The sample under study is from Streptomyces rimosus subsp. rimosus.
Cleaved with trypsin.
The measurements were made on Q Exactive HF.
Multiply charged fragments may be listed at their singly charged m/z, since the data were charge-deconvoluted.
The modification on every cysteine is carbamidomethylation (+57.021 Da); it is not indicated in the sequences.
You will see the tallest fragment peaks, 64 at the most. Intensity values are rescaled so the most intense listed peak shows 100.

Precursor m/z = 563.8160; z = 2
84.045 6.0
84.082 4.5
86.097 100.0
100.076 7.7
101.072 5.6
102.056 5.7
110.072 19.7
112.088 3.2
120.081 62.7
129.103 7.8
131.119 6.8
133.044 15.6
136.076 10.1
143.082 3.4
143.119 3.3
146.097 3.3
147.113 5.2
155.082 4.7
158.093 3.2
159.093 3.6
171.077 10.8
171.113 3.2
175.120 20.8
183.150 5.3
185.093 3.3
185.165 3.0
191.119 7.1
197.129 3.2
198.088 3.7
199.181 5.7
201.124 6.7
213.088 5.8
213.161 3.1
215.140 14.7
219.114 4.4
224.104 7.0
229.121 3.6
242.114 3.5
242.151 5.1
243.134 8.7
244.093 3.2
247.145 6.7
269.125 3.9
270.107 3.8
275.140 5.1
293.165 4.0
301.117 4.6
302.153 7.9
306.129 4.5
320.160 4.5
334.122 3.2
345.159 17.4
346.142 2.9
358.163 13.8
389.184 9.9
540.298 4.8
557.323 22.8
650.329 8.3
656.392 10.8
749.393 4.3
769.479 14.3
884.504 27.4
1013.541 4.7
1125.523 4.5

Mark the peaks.
| m/z | ion |
|---|---|
| 84.05 | immonium E-18 |
| 86.10 | immonium L/I |
| 102.06 | immonium E |
| 112.09 | immonium R-17 |
| 158.09 | y1-17 |
| 159.09 | immonium W |
| 175.12 | y1 |
| 185.17 | internal IV-28 |
| 197.13 | internal VP |
| 201.12 | internal DI-28 |
| 213.16 | internal IV |
| 215.14 | a2 |
| 229.12 | internal DI |
| 243.13 | b2 |
| 358.16 | b3 |
| 540.30 | y4-17 |
| 557.32 | y4 |
| 656.39 | y5 |
| 769.48 | y6 |
| 884.50 | y7 |
| 1013.54 | y8 |

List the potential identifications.
IEDIVPWVR (99%)